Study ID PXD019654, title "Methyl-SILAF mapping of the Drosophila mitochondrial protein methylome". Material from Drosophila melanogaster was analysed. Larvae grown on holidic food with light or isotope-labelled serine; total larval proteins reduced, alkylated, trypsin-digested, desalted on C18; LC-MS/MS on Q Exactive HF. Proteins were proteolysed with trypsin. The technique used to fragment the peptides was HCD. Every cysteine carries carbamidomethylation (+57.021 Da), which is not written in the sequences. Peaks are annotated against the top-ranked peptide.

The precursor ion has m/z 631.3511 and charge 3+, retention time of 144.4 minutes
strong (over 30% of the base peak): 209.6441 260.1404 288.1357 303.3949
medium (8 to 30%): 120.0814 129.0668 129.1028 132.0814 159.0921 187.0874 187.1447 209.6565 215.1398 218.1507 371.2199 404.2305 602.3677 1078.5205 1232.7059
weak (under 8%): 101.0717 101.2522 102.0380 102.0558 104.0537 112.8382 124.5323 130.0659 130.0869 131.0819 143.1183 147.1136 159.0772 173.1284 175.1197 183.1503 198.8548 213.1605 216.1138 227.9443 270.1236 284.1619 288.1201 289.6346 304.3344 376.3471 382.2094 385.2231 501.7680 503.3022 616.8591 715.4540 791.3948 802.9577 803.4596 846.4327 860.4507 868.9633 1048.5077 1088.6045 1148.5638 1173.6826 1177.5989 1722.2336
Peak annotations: y1 at 147.1136, y2 at 218.1507, y3 at 404.2305, y4 at 503.3022, y5 at 602.3677, y6 at 715.4540, y11 at 1232.7059, y11^2 at 616.8591, y15^2 at 802.9577, b2 at 288.1357, b10 at 1078.5205, b11 at 1177.5989, y1-H2O at 129.1028, y1-NH3 at 130.0869, b2-H2O at 270.1236, a2 at 260.1404, VVW internal at 385.2231, immonium W at 159.0921, y15^2 13C at 803.4596
Peptide: TWITSAPIADVIVVWAK plus a sodium ion in place of a proton (+21.982 Da), site not determined
ID confidence: good
From protein: glutaryl-CoA dehydrogenase (ETF) (152078_at, Q9VMC6)
Residues: 192-208
Observed mass: 1891.031 Da